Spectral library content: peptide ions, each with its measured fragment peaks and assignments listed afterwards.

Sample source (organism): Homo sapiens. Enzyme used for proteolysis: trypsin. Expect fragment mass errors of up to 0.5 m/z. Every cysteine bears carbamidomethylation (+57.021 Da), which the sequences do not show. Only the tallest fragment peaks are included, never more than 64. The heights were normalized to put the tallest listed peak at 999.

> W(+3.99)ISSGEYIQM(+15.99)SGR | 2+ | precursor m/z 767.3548
276.12	139	a2+
304.11	116	b2+
319.18	59	y3+
391.30	50	b3+
392.21	26	?
402.09	35	?
402.85	28	?
443.17	34	?
466.24	281	y4+
467.23	45	y4+ isotope
512.09	39	?
528.85	30	y9++
530.30	27	?
531.45	27	?
572.22	49	?
576.35	28	y5-H2O+
577.23	55	y5-NH3+
594.17	556	y5+
595.15	146	y5+ isotope
606.93	95	y11-H2O++
615.94	299	y11++
637.24	80	?
647.25	36	?
664.33	80	b6+
677.60	45	?
691.58	47	?
707.37	316	y6+
708.40	71	y6+ isotope
735.32	128	?
740.78	150	?
741.39	74	?
749.64	210	?
750.42	148	?
758.07	54	?
788.35	62	?
809.40	32	b7-H2O+
810.37	62	b7-NH3+
827.43	92	b7+
839.28	30	?
870.45	372	y7+
871.50	189	y7+ isotope
905.38	54	?
922.46	47	b8-H2O+
923.35	36	b8-H2O+ isotope
940.49	202	b8+
941.49	51	b8+ isotope
950.36	47	?
999.46	98	y8+
1000.42	59	y8+ isotope
1056.51	269	y9+
1057.43	107	y9+ isotope
1068.52	75	b9+
1069.56	63	b9+ isotope
1143.53	193	y10+
1144.52	78	y10+ isotope
1194.46	46	?
1198.53	42	b10-NH3+
1212.66	35	y11-H2O+
1215.53	60	b10+
1230.49	999	y11+
1231.45	471	y11+ isotope
1326.01	34	?
1343.60	137	y12+
1344.67	67	y12+ isotope
Posterior probability: 90%